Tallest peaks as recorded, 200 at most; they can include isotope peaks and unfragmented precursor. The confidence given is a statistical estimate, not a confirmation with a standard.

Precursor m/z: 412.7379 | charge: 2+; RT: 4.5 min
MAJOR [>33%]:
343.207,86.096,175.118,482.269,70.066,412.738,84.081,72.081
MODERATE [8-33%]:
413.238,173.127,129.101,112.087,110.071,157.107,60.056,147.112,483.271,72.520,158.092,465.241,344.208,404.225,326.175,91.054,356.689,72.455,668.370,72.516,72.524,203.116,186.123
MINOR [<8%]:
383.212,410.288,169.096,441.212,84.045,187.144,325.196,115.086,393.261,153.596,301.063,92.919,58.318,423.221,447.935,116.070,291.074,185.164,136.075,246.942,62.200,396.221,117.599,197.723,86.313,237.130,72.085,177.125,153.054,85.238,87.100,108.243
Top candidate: RPLDPAR, moderate, 70% or another sequence or form, very weak, 30%
Peak annotations: 70.066 is immonium P | 86.096 is immonium L/I | 87.100 is immonium L/I isotope | 112.087 is immonium R-NH3 | 157.107 is y1-H2O+ | 158.092 is y1-NH3+ | 169.096 is internal-PA | 175.118 is y1+ | 237.130 is b2-NH3+ | 325.196 is y3-H2O+ | 326.175 is y6-NH3++ | 343.207 is y3+ | 344.208 is y3+ isotope | 404.225 is parent-NH3++ | 412.738 is parent++ | 413.238 is parent++ isotope | 423.221 is internal-PLDP | 441.212 is y4-NH3+ | 465.241 is b4-NH3+ | 482.269 is b4+ | 483.271 is b4+ isotope | 668.370 is y6+

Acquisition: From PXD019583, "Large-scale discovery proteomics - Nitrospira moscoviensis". Species sampled: Nitrospira moscoviensis. Cleaved with trypsin. Instrument of acquisition: Q Exactive.